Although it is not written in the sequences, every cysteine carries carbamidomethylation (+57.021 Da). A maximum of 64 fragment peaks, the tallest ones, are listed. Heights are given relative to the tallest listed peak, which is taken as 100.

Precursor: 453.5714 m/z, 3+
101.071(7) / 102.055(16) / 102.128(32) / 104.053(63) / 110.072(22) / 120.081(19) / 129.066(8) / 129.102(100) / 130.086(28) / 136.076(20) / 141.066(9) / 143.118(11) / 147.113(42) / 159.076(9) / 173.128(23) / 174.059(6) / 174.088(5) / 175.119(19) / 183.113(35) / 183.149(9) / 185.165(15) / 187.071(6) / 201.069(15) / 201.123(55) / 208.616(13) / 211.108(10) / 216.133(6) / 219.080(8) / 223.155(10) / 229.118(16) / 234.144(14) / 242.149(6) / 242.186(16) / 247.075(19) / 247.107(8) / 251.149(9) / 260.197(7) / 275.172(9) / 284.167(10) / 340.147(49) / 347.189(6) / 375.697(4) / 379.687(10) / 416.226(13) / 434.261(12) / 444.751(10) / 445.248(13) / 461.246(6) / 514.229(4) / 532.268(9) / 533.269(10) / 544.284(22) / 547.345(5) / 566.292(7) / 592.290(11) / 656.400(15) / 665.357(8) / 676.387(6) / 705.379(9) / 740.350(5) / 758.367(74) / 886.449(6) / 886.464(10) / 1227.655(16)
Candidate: MDLLKPEGQAEK
Confidence: firm, 99%
Formula: C58H99N15O20S | Mass error: +0.9 ppm | Backbone bonds with an ion: 7 of 11 | Source protein: Equilibrative nucleoside transporter 1a isoform X1 (slc29a1a, A0AC58H1C6) | Organism: Danio rerio
Marked peaks: Imm-Q (101.071), Imm-E (102.055), Imm-M (104.053), y1-H2O (129.102), y1-NH3 (130.086), y1 (147.113), a2 (219.080), b2 (247.075), y3 (347.189), y7²⁺ (379.687), y5 (532.268), b10-H2O²⁺ (533.269), y7-H2O (740.350), y7 (758.367), y8 (886.464), y11 (1227.655)

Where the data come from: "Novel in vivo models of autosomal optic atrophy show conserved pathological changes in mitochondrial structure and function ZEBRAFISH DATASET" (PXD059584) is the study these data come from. Taxonomy: Danio rerio. Recorded for this sample: material: larval heads. The protease here was trypsin. The experiment used Q Exactive as its mass spectrometer. Fragment m/z values are singly charged equivalents where a charge could be assigned, and as recorded otherwise.